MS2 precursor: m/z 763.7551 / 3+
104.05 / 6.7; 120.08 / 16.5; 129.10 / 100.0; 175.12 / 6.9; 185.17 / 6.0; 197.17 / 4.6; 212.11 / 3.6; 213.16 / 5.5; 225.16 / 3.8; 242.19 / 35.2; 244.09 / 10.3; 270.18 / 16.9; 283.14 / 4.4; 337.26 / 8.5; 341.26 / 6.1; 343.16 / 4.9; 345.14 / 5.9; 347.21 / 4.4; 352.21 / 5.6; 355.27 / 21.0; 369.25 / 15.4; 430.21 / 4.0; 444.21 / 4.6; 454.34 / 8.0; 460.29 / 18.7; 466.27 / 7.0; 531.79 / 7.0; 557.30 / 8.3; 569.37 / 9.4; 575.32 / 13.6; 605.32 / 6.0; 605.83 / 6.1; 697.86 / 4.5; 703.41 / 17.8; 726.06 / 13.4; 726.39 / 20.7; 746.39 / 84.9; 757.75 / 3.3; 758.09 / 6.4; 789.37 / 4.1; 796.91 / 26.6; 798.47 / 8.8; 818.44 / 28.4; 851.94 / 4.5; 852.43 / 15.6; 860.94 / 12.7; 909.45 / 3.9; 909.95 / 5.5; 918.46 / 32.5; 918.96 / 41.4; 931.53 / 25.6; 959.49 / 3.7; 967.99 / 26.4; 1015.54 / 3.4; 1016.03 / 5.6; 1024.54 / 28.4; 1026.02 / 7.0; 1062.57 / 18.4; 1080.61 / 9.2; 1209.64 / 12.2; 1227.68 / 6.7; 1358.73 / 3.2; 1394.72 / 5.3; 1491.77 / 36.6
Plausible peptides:
  LKLVDQTPGGAFMLDKDLATR (0.99)
Chemical formula: C101H169N27O31S | Mass error: +10.3 ppm | Explained intensity: 82% | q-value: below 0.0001 | Source protein: Ferritin (C3Y92_07995, A0A4P6HJX0) | Location: 141-161 | Measured neutral mass: 2288.243 Da | Residues the ladder does not order: G9-A11, A19-T20
Peak assignments:
y1	175.12
y3	347.21
y4	460.29
y5	575.32
y6	703.41
y6(2+)	352.21
y7	818.44
y8	931.53
y8(2+)	466.27
y9	1062.57
y9(2+)	531.79
y10	1209.64
y10(2+)	605.32
y13	1394.72
y13(2+)	697.86
y14	1491.77
y14(2+)	746.39
y15(2+)	796.91
y16(2+)	860.94
y17(2+)	918.46
y18(2+)	967.99
y19(2+)	1024.54
y20(3+)	726.06
b2	242.19
b3	355.27
b4	454.34
b5	569.37
b7	798.47
b11	1080.61
b12	1227.68
b13	1358.73
y16-18(2+)	851.94
y16-17(2+)	852.43
y17-18(2+)	909.45
y17-17(2+)	909.95
y19-18(2+)	1015.54
y19-17(2+)	1016.03
b2-17	225.16
b3-18	337.26
b12-17(2+)	605.83
precursor-18(3+)	757.75
LV-28 internal	185.17
PGG internal	212.11
LV internal	213.16
DQ internal	244.09
PGGA internal	283.14
KLV internal	341.26
VDQ internal	343.16
DQT internal	345.14
PGGAF internal	430.21
VDQT internal	444.21
M immonium	104.05
F immonium	120.08
y20(3+) iso1	726.39
precursor-18(3+) iso1	758.09
y17(2+) iso1	918.96

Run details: Sample conditions: material: cells; genotype: wild type; treatment: electron donor: methanol; dose: 20 mM; medium: sulfate basal medium with cobalt and vitamin B12; time: mid-exponential phase. Proteolytic enzyme: trypsin. Instrument = Orbitrap Exploris 480; fragmentation = HCD.